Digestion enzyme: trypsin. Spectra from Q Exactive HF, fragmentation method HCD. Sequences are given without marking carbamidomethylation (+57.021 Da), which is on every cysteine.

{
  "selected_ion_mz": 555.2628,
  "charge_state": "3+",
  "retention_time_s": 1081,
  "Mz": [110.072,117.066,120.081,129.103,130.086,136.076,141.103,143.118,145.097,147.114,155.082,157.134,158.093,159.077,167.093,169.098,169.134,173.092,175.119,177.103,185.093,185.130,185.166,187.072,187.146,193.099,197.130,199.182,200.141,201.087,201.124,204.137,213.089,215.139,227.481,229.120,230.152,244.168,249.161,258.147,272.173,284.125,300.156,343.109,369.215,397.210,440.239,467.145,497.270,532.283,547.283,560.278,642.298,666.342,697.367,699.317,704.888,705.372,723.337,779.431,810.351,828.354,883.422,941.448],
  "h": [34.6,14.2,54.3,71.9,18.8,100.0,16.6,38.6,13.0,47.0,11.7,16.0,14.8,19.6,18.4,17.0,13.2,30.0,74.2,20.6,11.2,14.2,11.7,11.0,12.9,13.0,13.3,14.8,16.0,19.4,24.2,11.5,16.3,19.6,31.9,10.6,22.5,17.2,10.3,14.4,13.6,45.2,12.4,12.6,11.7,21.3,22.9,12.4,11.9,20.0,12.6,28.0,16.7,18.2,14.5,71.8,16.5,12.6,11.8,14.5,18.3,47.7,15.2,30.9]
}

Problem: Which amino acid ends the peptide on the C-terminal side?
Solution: Arginine (R).

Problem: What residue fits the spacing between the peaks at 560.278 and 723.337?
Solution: They sit 163.059 apart, and that matches tyrosine (Y) (residue mass 163.063).

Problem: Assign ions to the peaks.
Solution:
| m/z | ion |
|---|---|
| 110.072 | immonium H |
| 136.076 | immonium Y |
| 158.093 | y(1)-NH3 |
| 175.119 | y(1) |
| 284.125 | PAD internal |
| 300.156 | ADL internal |
| 397.210 | PADL internal |
| 440.239 | y(3) |
| 532.283 | a(5) |
| 560.278 | b(5) |
| 642.298 | y(5) |
| 699.317 | y(6) |
| 723.337 | b(6) |
| 810.351 | y(7)-H2O |
| 828.354 | y(7) |
| 941.448 | y(8) |

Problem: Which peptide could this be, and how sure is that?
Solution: YPADLYLEGSDQHR (0.99)

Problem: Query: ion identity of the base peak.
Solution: That peak, m/z 136.076, is immonium Y: the immonium ion of tyrosine.

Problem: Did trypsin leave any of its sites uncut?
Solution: None were missed.

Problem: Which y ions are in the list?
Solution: y1, y3, y5, y6, y7 and y8.